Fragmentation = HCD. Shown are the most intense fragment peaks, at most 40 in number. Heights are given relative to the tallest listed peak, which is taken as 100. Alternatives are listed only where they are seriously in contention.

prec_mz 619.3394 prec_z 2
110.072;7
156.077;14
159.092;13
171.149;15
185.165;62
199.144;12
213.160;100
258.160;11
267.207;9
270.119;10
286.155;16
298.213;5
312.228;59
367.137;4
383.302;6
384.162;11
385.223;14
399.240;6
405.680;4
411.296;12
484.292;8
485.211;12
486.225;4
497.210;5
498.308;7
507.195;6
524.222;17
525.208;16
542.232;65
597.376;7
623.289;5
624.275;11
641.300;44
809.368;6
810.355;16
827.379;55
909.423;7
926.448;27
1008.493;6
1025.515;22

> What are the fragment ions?
156.077 (y1), 270.119 (y2), 384.162 (y3), 485.211 (y4), 542.232 (y5), 641.300 (y6), 827.379 (y7), 926.448 (y8), 1025.515 (y9), 213.160 (b2), 312.228 (b3), 411.296 (b4), 597.376 (b5), 367.137 (y3-NH3), 524.222 (y5-H2O), 525.208 (y5-NH3), 623.289 (y6-H2O), 624.275 (y6-NH3), 809.368 (y7-H2O), 810.355 (y7-NH3), 405.680 (y7-NH3^2+), 909.423 (y8-NH3), 1008.493 (y9-NH3), 185.165 (a2), 383.302 (a4), 171.149 (VV-CO internal), 199.144 (VV internal), 258.160 (VW-CO internal), 286.155 (VW internal), 298.213 (VVV internal), 385.223 (VVW internal), 484.292 (VVVW internal), 110.072 (imm H), 159.092 (imm W)

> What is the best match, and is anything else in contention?
IVVVWVGTNNH
Probability: 99%